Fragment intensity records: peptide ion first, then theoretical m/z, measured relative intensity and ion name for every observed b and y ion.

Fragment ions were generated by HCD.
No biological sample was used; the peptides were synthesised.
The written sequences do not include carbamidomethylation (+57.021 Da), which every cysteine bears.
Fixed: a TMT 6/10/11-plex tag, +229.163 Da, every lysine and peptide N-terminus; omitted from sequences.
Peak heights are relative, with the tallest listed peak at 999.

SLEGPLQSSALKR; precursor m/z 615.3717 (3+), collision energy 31
175.1190 430 y1
317.2022 160 b1
402.2687 90 y5²⁺
430.2863 160 b2
445.7847 90 y6²⁺
509.8140 100 y7²⁺
559.3289 470 b3
616.3503 599 b4
643.3931 999 y10²⁺
707.9144 280 y11²⁺
716.4980 50 y4
764.4564 260 y12²⁺
803.5300 70 y5
826.4872 350 b6
835.4981 659 b12²⁺
890.5621 160 y6
954.5458 90 b7
1018.6207 90 y7

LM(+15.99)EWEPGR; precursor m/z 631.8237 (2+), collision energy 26
175.1190 160 y1
329.1932 999 y3
343.2543 140 b1
458.2358 30 y4
490.2897 30 b2
619.3323 140 b3
644.3151 220 y5
773.3577 40 y6
805.4116 70 b4
920.3931 60 y7
934.4542 629 b5
1088.5284 60 b7

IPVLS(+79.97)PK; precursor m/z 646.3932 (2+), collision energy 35
343.2543 999 b1
376.2757 130 y1
440.3070 20 b2
473.3285 649 y2
475.2697 50 y6²⁺
539.3754 70 b3
640.3268 10 y3
652.4595 40 b4
753.4109 20 y4
949.5321 60 y6

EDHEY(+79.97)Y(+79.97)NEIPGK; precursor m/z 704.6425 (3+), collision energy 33
265.6786 130 y3²⁺
322.2206 10 y4²⁺
359.2128 10 b1
370.6743 40 b4²⁺
376.2757 100 y1
433.2972 90 y2
474.2397 30 b2
492.1891 70 b5²⁺
530.3500 999 y3
611.2986 40 b3
613.7039 180 b6²⁺
643.4340 50 y4
670.7254 390 b7²⁺
735.2467 739 b8²⁺
740.3412 40 b4
791.7887 40 b9²⁺
983.3709 20 b5
1469.4861 20 b8

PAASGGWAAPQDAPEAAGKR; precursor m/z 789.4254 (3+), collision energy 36
175.1190 90 y1
330.7213 20 y4²⁺
366.2399 150 y5²⁺
398.2601 140 b2
430.7612 10 y6²⁺
469.2972 150 b3
479.2876 200 y7²⁺
514.8062 999 y8²⁺
556.3292 100 b4
572.3196 30 y9²⁺
589.3983 30 y3
613.3507 80 b5
636.3489 20 y10²⁺
660.4354 50 y4
670.3721 400 b6
684.8753 579 y11²⁺
720.3939 120 y12²⁺
731.4725 90 y5
755.9124 50 y13²⁺
848.9520 20 y14²⁺
856.4515 350 b7
860.5151 40 y6
877.4628 20 y15²⁺
905.9735 40 y16²⁺
927.4886 490 b8
949.4896 60 y17²⁺
957.5679 400 y7
985.0081 50 y18²⁺
998.5257 649 b9
1020.5267 20 y19²⁺
1028.6050 270 y8
1095.5785 10 b10
1096.5786 50 b19²⁺
1143.6320 130 y9
1223.6371 20 b11
1271.6906 50 y10
1338.6639 180 b12
1368.7433 350 y11
1409.7010 30 b13
1439.7804 60 y12
1510.8175 40 y13
1635.7965 10 b15

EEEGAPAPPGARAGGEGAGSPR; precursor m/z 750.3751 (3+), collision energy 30
175.1190 122 y1
272.1717 133 y2
359.2128 300 b1
416.2252 33 y4
488.2554 333 b2
543.2759 33 y12²⁺
544.2838 389 y6
617.2980 411 b3
620.3130 44 y14²⁺
668.8395 422 y15²⁺
673.3264 33 y7
674.3195 178 b4
696.3595 255 b12²⁺
704.3580 33 y16²⁺
730.3478 33 y8
731.8781 78 b13²⁺
745.3566 977 b5
752.8844 821 y17²⁺
787.3693 100 y9
788.4030 166 y18²⁺
788.8995 155 b15²⁺
816.9137 833 y19²⁺
842.4093 67 b6
853.4208 566 b16²⁺
858.4064 211 y10
881.4350 544 y20²⁺
881.9315 444 b17²⁺
913.4465 999 b7
917.4501 55 b18²⁺
945.9563 721 y21²⁺
989.4768 588 b20²⁺
1038.0032 200 b21²⁺